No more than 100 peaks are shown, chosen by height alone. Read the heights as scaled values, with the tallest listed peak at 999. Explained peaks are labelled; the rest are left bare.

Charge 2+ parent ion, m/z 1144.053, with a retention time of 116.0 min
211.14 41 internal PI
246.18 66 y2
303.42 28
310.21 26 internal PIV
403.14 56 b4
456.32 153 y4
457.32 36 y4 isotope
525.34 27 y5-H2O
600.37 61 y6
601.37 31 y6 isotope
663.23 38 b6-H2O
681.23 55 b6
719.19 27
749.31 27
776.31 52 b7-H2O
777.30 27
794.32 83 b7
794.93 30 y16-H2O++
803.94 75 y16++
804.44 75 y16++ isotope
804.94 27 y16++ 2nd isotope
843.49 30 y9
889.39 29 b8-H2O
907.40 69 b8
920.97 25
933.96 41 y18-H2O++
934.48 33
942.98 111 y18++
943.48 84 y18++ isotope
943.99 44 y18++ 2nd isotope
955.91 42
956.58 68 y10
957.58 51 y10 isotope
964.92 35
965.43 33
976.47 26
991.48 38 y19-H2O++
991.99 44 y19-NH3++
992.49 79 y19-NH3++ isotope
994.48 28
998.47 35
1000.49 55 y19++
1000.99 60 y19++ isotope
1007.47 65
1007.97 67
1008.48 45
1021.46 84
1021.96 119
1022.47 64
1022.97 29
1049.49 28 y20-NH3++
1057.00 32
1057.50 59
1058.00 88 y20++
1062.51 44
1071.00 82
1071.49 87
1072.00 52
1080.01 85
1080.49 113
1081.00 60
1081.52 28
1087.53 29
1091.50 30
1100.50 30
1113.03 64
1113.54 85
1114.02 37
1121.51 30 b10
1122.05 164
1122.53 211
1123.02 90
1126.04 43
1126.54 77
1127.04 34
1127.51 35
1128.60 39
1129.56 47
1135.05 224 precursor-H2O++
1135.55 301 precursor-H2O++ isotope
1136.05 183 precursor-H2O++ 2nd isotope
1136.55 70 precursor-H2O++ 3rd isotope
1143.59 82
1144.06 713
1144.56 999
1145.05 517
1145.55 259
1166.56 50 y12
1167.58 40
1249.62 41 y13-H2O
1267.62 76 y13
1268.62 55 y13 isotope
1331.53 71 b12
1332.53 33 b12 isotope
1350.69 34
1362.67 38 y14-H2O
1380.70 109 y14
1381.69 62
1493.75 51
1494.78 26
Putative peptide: TADDYDLILTGDLSGVGSPIVK, carrying a calcium ion in place of two protons (+37.947 Da) at an undetermined site (probable, 90%)

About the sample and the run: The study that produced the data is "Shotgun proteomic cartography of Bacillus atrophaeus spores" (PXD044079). The biological material was derived from Bacillus atrophaeus ATCC 9372. Conditions of this sample: strain: ATCC 9372; material: spores; extract: SDS-PAGE single band, trypsin digest. Proteins were proteolysed with trypsin. Instrument used: Q Exactive HF.